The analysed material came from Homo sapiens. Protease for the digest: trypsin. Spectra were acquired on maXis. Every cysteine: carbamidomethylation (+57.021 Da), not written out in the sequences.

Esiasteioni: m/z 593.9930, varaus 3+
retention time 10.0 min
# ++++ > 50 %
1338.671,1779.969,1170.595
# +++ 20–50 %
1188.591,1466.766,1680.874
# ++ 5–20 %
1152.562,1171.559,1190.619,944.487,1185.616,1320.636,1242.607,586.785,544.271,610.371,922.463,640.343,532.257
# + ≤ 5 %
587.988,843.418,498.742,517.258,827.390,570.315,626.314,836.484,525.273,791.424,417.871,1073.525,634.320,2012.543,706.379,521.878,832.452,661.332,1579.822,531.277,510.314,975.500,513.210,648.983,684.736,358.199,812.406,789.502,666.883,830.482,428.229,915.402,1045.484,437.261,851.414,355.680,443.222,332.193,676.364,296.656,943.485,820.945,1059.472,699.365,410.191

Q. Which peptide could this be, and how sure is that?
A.
  VTIKPAPETEKRPQDA [near certain, 98%]

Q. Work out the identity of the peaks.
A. 510.314 internal KRPQ | 525.273 b_10-NH3++ | 587.988 precursor-H2O+++ | 661.332 y_12-NH3++ | 666.883 b_12-H2O++ | 832.452 y_15-NH3++ | 836.484 b_8+ | 843.418 y_7+ | 944.487 y_8+ | 1073.525 y_9+ | 1152.562 y_10-H2O+ | 1170.595 y_10+ | 1320.636 y_12-H2O+ | 1338.671 y_12+ | 1466.766 y_13+ | 1579.822 y_14+ | 1680.874 y_15+ | 1779.969 precursor+

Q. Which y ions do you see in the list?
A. y7, y8, y9, y10, y12, y13, y14 and y15.

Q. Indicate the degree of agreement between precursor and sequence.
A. The m/z calculates to 593.9915, so the error is +2.5 ppm.